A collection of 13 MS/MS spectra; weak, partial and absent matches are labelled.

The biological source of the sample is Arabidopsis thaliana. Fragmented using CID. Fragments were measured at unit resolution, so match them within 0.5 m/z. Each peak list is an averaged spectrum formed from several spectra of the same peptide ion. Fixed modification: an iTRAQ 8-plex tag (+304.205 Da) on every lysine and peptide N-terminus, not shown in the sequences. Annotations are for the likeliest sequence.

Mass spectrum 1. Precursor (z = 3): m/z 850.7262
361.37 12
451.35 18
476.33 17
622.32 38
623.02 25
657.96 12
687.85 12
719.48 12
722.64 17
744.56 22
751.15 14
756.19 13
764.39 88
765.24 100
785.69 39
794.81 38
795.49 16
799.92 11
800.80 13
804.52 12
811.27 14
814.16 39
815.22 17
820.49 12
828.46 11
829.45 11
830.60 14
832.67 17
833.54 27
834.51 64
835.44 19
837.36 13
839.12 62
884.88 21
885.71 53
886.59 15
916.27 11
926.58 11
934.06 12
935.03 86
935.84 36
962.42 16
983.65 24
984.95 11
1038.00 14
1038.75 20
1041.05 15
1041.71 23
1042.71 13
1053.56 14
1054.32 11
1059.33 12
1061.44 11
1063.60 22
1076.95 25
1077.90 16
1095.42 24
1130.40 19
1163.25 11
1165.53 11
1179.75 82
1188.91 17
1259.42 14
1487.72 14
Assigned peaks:
361.37	y(3)
476.33	y(4)
719.48	y(6)
834.51	y(7)
962.42	y(8)
1063.60	y(9)
983.65	b(6)
687.85	b(9)²⁺
1487.72	b(10)
744.56	b(10)²⁺
794.81	b(11)²⁺
1038.00	b(15)²⁺
1188.91	b(18)²⁺
1179.75	b(18)-H2O²⁺
835.44	y(7) iso1
Putative peptide: TDIMSMFEDLTQDDQDSVR - firm
Molecular formula: C98[13C]7H168N27[15N]O41S2; Share of listed intensity explained: 25%; Species: Arabidopsis thaliana; Residues the ladder does not order: T1-M6, F7-D9, D14-Q15, S17-V18

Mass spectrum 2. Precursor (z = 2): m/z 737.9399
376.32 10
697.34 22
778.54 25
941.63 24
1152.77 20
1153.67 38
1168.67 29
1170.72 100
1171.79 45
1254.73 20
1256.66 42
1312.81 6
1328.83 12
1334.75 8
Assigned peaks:
778.54	y(4)
941.63	y(5)
697.34	b(3)
Putative peptide: QTYVLDK - good
Molecular formula: C53[13C]14H111N15[15N]2O19; Share of listed intensity explained: 18%; Species: Arabidopsis thaliana; Residues the ladder does not order: Q1-T2, V4-K7

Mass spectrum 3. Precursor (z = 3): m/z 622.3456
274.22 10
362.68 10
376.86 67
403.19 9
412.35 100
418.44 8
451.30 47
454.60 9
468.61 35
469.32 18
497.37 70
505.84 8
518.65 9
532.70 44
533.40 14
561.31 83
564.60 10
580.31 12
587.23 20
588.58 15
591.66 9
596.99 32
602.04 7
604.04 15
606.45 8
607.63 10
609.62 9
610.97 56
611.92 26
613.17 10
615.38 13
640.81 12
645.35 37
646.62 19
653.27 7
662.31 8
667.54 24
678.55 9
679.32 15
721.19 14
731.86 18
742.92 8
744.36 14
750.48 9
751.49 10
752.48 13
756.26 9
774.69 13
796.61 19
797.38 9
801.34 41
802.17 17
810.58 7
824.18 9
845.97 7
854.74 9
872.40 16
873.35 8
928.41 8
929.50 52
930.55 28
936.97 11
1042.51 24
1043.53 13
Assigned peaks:
274.22	y(2)
403.19	y(3)
645.35	y(5)
744.36	y(6)
801.34	y(7)
872.40	y(8)
929.50	y(9)
1042.51	y(10)
615.38	b(2)
752.48	b(3)
376.86	b(3)²⁺
412.35	b(4)²⁺
497.37	b(6)²⁺
532.70	b(7)²⁺
561.31	b(8)²⁺
610.97	b(9)²⁺
667.54	b(10)²⁺
731.86	b(11)²⁺
796.61	b(12)²⁺
845.97	b(13)²⁺
602.04	b(9)-H2O²⁺
802.17	y(7) iso1
873.35	y(8) iso1
930.55	y(9) iso1
1043.53	y(10) iso1
Putative peptide: YFHALGAGVIEEVR - firm
Molecular formula: C79[13C]7H133N22[15N]O23; Share of listed intensity explained: 60%; Species: Arabidopsis thaliana; Residues the ladder does not order: Y1-F2

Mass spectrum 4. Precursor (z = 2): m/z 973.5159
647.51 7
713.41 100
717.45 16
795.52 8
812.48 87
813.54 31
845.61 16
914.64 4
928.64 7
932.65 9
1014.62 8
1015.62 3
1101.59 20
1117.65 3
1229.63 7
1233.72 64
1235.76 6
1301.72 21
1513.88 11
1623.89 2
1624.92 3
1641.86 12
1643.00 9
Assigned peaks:
713.41	y(6)
812.48	y(7)
1014.62	y(9)
1101.59	y(10)
1229.63	y(11)
717.45	b(4)
845.61	b(5)
932.65	b(6)
1233.72	b(9)
795.52	y(7)-NH3
914.64	b(6)-H2O
1117.65	b(8)-NH3
813.54	y(7) iso1
1015.62	y(9) iso1
Putative peptide: ELVAQSSDVPANQQR - good
Molecular formula: C74[13C]7H136N25[15N]O29; Share of listed intensity explained: 83%; Species: Arabidopsis thaliana; Residues the ladder does not order: E1-A4, S7-D8, P10-R15

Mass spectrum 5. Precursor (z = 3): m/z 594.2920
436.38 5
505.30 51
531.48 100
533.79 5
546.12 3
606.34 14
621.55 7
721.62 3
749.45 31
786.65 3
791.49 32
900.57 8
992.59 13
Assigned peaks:
505.30	y(5)
606.34	y(6)
749.45	b(4)
900.57	y(9)-H2O
Putative peptide: SLDENQSPTSGGER - tentative

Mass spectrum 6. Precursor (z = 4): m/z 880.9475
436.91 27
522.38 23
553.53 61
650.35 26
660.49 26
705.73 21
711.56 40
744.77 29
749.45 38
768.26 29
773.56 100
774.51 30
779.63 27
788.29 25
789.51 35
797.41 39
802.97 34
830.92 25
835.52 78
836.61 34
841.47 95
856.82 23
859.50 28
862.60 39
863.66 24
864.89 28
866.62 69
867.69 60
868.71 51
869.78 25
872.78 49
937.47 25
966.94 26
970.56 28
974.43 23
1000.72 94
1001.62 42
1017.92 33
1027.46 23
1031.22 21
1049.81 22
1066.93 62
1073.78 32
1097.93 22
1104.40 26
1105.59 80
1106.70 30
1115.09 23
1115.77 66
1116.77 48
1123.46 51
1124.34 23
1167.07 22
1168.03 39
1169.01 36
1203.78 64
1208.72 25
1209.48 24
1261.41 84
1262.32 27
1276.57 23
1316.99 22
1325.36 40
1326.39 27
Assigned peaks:
522.38	y(4)
650.35	y(5)
866.62	y(7)
937.47	y(8)
1105.59	y(10)
553.53	y(10)²⁺
1276.57	y(12)
974.43	y(18)²⁺
1017.92	y(19)²⁺
1203.78	y(22)²⁺
1261.41	y(23)²⁺
1325.36	y(24)²⁺
660.49	b(4)
773.56	b(5)
872.78	b(6)
436.91	b(6)²⁺
1000.72	b(7)
1115.77	b(8)
966.94	b(15)²⁺
1031.22	b(16)²⁺
1066.93	b(17)²⁺
1123.46	b(18)²⁺
1208.72	b(20)²⁺
774.51	b(5) iso1
1001.62	b(7) iso1
1106.70	y(10) iso1
1116.77	b(8) iso1
Putative peptide: LGNALVQDPQM(ox)SPFLEALGNPAASEQFAER - good
Molecular formula: C147[13C]7H242N41[15N]O50S; Share of listed intensity explained: 51%; Species: Arabidopsis thaliana; Residues the ladder does not order: L1-A4, P9-M11, P13-L15, G19-N20, P21-A22, S24-E25, F27-R30

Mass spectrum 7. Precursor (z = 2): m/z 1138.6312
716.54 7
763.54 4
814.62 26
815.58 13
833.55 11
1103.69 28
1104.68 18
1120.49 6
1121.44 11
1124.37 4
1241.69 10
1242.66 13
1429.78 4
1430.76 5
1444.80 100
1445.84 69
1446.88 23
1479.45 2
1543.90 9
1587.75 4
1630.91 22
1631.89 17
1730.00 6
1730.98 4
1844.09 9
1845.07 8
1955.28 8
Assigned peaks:
763.54	y(6)
1103.69	y(9)
1444.80	y(12)
1543.90	y(13)
1630.91	y(14)
1730.00	y(15)
1844.09	y(16)
716.54	b(4)-NH3
814.62	b(5)-H2O
1104.68	y(9) iso1
1445.84	y(12) iso1
1631.89	y(14) iso1
1730.98	y(15) iso1
1845.07	y(16) iso1
Putative peptide: QNVSVPEDLVQIQAYLR - good
Molecular formula: C94[13C]7H166N27[15N]O31; Share of listed intensity explained: 74%; Species: Arabidopsis thaliana; Residues the ladder does not order: P6-D8, L9-Q11, I12-R17

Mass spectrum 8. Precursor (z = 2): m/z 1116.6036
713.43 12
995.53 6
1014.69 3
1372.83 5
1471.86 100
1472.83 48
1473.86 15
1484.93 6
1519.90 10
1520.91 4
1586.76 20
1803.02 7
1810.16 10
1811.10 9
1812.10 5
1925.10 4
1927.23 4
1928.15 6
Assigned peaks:
713.43	y(7)
1471.86	y(14)
1586.76	y(15)
1372.83	b(10)
1519.90	b(11)
1803.02	b(14)
1472.83	y(14) iso1
1520.91	b(11) iso1
Putative peptide: LLDDPNVGMLFPADAIAR - tentative; LLDDPNVGMIFPADAIAR - tentative
Leucine and isoleucine cannot be told apart here.

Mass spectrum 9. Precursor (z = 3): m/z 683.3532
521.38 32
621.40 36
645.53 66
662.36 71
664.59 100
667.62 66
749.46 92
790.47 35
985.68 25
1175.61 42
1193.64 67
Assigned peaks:
985.68	y(9)
521.38	b(2)
749.46	b(4)
Putative peptide: DTVEANEELGLPVDSR - tentative

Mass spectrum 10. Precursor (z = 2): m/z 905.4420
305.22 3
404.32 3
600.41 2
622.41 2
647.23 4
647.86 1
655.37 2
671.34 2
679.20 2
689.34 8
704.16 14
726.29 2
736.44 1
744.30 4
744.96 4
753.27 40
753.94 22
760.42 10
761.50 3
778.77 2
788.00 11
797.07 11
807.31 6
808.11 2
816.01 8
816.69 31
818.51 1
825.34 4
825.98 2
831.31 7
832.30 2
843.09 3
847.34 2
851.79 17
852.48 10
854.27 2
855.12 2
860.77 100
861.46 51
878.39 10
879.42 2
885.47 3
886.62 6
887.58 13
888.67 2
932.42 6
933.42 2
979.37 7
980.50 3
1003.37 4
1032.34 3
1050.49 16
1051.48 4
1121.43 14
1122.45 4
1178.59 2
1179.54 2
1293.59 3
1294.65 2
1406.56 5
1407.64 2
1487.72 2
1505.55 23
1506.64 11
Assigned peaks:
305.22	y(4)
689.34	y(8)
760.42	y(9)
831.31	y(10)
932.42	y(11)
1003.37	y(12)
807.31	b(6)
878.39	b(7)
979.37	b(8)
1050.49	b(9)
1121.43	b(10)
1178.59	b(11)
1293.59	b(12)
1406.56	b(13)
1505.55	b(14)
671.34	y(8)-H2O
1032.34	b(9)-H2O
1487.72	b(14)-H2O
761.50	y(9) iso1
808.11	b(6) iso1
832.30	y(10) iso1
879.42	b(7) iso1
933.42	y(11) iso1
980.50	b(8) iso1
1051.48	b(9) iso1
1122.45	b(10) iso1
1179.54	b(11) iso1
1294.65	b(12) iso1
1407.64	b(13) iso1
1506.64	b(14) iso1
Putative peptide: SDDGGAATAAGDLVSGAA - firm
Molecular formula: C66[13C]7H120N21[15N]O31; Share of listed intensity explained: 30%; Species: Arabidopsis thaliana; Residues the ladder does not order: S1-A6, S15-A18

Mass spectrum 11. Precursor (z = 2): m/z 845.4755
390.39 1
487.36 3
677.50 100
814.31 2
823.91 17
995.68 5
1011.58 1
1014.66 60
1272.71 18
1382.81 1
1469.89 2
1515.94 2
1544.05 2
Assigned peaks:
1272.71	y(14)
677.50	b(4)
1515.94	b(14)
995.68	y(11)-H2O
487.36	b(2)-H2O
390.39	a(1)
Putative peptide: LSGDPSVGSGVAALR - tentative

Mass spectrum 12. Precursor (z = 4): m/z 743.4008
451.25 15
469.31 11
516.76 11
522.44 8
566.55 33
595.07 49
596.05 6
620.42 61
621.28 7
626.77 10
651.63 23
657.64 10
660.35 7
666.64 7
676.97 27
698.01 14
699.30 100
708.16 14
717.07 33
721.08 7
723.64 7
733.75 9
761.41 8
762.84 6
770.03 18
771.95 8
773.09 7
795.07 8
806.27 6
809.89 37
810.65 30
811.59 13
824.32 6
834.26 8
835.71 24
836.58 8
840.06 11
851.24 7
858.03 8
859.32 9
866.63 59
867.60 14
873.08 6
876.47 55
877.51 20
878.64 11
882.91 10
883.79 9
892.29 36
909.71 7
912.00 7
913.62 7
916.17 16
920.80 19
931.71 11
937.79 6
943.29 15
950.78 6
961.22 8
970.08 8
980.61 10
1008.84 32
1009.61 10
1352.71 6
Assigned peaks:
876.47	y(8)
516.76	y(9)²⁺
566.55	y(10)²⁺
651.63	y(12)²⁺
717.07	y(13)²⁺
809.89	y(14)²⁺
866.63	y(15)²⁺
916.17	y(16)²⁺
1008.84	y(18)²⁺
620.42	b(9)²⁺
1352.71	b(10)
770.03	b(11)²⁺
835.71	b(12)²⁺
892.29	b(13)²⁺
920.80	b(14)²⁺
970.08	b(15)²⁺
761.41	y(7)-H2O
824.32	b(5)-H2O
882.91	b(13)-H2O²⁺
961.22	b(15)-H2O²⁺
595.07	y(5) or y(11)²⁺
877.51	y(8) iso1
Putative peptide: TYGESLGQVLWMIGVRPIADTFGR - firm
Molecular formula: C128[13C]7H212N35[15N]O37S; Share of listed intensity explained: 53%; Species: Arabidopsis thaliana; Residues the ladder does not order: T1-L6, G7-Q8, P17-R24

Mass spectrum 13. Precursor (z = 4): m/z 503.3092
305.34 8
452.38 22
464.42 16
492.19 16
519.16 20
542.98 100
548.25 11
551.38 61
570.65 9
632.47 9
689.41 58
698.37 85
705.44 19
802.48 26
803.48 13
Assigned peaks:
542.98	y(5)²⁺
551.38	b(2)
698.37	b(3)
492.19	b(6)²⁺
Putative peptide: VFFLDGSGKK - good
Molecular formula: C73[13C]21H152N21[15N]3O23; Share of listed intensity explained: 56%; Species: Arabidopsis thaliana; Residues the ladder does not order: V1-F2, L4-D5, S7-K10